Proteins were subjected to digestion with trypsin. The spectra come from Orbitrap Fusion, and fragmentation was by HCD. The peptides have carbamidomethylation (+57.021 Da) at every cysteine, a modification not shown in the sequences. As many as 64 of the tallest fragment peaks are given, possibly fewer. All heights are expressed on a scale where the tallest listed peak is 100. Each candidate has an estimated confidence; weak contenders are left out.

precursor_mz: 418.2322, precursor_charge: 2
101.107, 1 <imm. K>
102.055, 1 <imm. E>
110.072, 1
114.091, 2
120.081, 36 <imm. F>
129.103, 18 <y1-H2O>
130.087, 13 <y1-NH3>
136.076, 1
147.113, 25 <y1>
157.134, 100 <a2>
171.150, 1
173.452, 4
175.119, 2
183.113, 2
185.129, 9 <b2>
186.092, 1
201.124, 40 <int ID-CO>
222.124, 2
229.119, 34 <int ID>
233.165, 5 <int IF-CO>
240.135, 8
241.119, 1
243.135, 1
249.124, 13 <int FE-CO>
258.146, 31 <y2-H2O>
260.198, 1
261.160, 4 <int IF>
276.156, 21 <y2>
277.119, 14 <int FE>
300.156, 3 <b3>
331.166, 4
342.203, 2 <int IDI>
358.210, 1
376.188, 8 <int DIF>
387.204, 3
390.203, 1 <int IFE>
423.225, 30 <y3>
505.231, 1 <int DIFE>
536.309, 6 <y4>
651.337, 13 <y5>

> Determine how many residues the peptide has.
It contains 7 residues.

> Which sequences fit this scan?
AIDIFEK
Estimated probability: 0.99

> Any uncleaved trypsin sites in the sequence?
None present.

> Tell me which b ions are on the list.
b2 and b3.